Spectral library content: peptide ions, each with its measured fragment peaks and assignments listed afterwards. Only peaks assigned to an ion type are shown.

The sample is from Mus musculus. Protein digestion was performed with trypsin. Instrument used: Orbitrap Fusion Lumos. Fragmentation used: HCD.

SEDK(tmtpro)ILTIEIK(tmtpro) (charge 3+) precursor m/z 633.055
-----
1073.617 <6> <b7-H2O+>
1020.666 <9> <y6+>
990.584 <8> <b6+>
907.579 <43> <y5+>
877.495 <29> <b5+>
849.500 <7> <a5+>
806.531 <25> <y4+>
764.412 <50> <b4+>
736.418 <7> <a4+>
693.447 <51> <y3+>
677.380 <10> <EDK(tmtpro) internal>
675.438 <15> <y3-H2O+>
564.404 <59> <y2+>
548.337 <23> <DK(tmtpro) internal>
546.395 <4> <y2-H2O+>
537.310 <5> <b7-H2O++>
520.341 <5> <DK(tmtpro)-CO internal>
451.320 <100> <y1+>
439.253 <11> <b5++>
382.709 <25> <b4++>
373.703 <5> <b4-H2O++>
344.182 <5> <TIE internal>
332.109 <13> <b3+>
305.214 <26> <tag ion>
243.134 <5> <IE internal>
217.082 <20> <b2+>
215.139 <19> <LT internal>
197.129 <7> <LT-H2O internal>
189.087 <13> <a2+>
187.144 <18> <LT-CO internal>
-----
Assignment confidence: 99%

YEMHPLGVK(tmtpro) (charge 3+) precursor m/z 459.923
-----
828.374 <4> <b7+>
817.548 <28> <y5+>
800.379 <2> <a7+>
720.495 <11> <y4+>
658.268 <1> <b5+>
607.411 <33> <y3+>
561.214 <10> <b4+>
550.389 <6> <y2+>
533.218 <8> <a4+>
495.204 <1> <EMHP internal>
477.807 <1> <y6++>
451.320 <58> <y1+>
409.278 <4> <y5++>
405.225 <1> <HPLG internal>
398.150 <16> <EMH internal>
380.139 <11> <EMH-H2O internal>
367.235 <1> <PLGV internal>
366.159 <2> <MHP internal>
305.215 <5> <tag ion>
293.114 <7> <b2+>
269.107 <22> <MH internal>
268.166 <6> <PLG internal>
265.119 <18> <a2+>
241.112 <8> <MH-CO internal>
235.119 <6> <HP internal>
211.144 <5> <PL internal>
183.149 <13> <PL-CO internal>
136.076 <100> <imm. Y>
110.071 <31> <imm. H>
102.055 <2> <imm. E>
-----
Assignment confidence: 99%

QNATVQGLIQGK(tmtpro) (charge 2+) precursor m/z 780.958
-----
1247.763 <5> <y9+>
1146.718 <11> <y8+>
1047.648 <22> <y7+>
1030.623 <24> <y7-NH3+>
919.590 <54> <y6+>
862.570 <13> <y5+>
794.415 <6> <b8-H2O+>
771.950 <5> <parent-H2O++>
749.484 <61> <y4+>
682.315 <17> <b7-NH3+>
636.400 <70> <y3+>
624.311 <5> <b6-H2O+>
619.373 <30> <y3-NH3+>
618.390 <11> <y3-H2O+>
508.342 <100> <y2+>
497.236 <6> <b5-NH3+>
496.252 <13> <b5-H2O+>
451.320 <27> <y1+>
415.194 <10> <b4+>
412.255 <5> <QGLI internal>
398.167 <24> <b4-NH3+>
397.183 <28> <b4-H2O+>
314.146 <23> <b3+>
305.214 <11> <tag ion>
299.171 <12> <QGL internal>
297.119 <22> <b3-NH3+>
296.136 <14> <b3-H2O+>
285.155 <6> <VQG internal>
243.109 <25> <b2+>
228.134 <8> <VQ internal>
226.082 <20> <b2-NH3+>
225.098 <14> <b2-H2O+>
186.087 <11> <NA internal>
101.071 <7> <a1+>
-----
Assignment confidence: 99%

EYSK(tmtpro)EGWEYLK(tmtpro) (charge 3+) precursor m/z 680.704
-----
1166.579 <4> <b7-H2O+>
1099.609 <6> <y6+>
1042.592 <5> <y5+>
998.513 <12> <b6+>
980.501 <17> <b6-H2O+>
941.491 <11> <b5+>
923.479 <10> <b5-H2O+>
856.511 <32> <y4+>
838.501 <10> <y4-H2O+>
812.448 <10> <b4+>
794.437 <12> <b4-H2O+>
784.453 <4> <a4+>
727.468 <58> <y3+>
706.407 <10> <SK(tmtpro)EG internal>
657.320 <6> <b8++>
649.385 <11> <SK(tmtpro)E internal>
592.799 <5> <b7++>
583.794 <6> <b7-H2O++>
564.404 <64> <y2+>
562.353 <6> <K(tmtpro)E internal>
520.342 <12> <SK(tmtpro) internal>
502.332 <10> <SK(tmtpro)-H2O internal>
451.320 <100> <y1+>
373.151 <8> <EGW internal>
362.134 <5> <b3-H2O+>
355.141 <5> <EGW-H2O internal>
316.130 <7> <WE internal>
305.215 <23> <tag ion>
293.114 <8> <b2+>
275.103 <9> <b2-H2O+>
265.118 <30> <a2+>
244.108 <17> <GW internal>
216.113 <8> <GW-CO internal>
187.071 <4> <EG internal>
159.092 <46> <imm. W>
136.076 <31> <imm. Y>
102.055 <8> <a1+>
-----
Assignment confidence: 99%

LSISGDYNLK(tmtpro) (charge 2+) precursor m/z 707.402
-----
1213.678 <2> <y8+>
1100.592 <25> <y7+>
1083.565 <4> <y7-NH3+>
1082.583 <3> <y7-H2O+>
1013.560 <21> <y6+>
996.530 <2> <y6-NH3+>
995.545 <2> <y6-H2O+>
956.538 <11> <y5+>
841.511 <27> <y4+>
824.486 <4> <y4-NH3+>
678.448 <44> <y3+>
661.421 <9> <y3-NH3+>
573.288 <2> <b6+>
564.404 <52> <y2+>
555.279 <2> <b6-H2O+>
451.320 <100> <y1+>
423.151 <4> <SGDY internal>
401.240 <3> <b4+>
383.230 <2> <b4-H2O+>
373.172 <7> <ISGD internal>
336.119 <2> <GDY internal>
305.215 <7> <tag ion>
296.197 <14> <b3-H2O+>
288.155 <7> <SIS internal>
279.098 <2> <DY internal>
278.114 <5> <YN internal>
270.145 <5> <SIS-H2O internal>
260.088 <17> <SGD internal>
251.103 <3> <DY-CO internal>
201.123 <32> <b2+>
183.113 <6> <b2-H2O+>
173.129 <21> <a2+>
145.061 <3> <SG internal>
136.076 <16> <imm. Y>
-----
Assignment confidence: 99%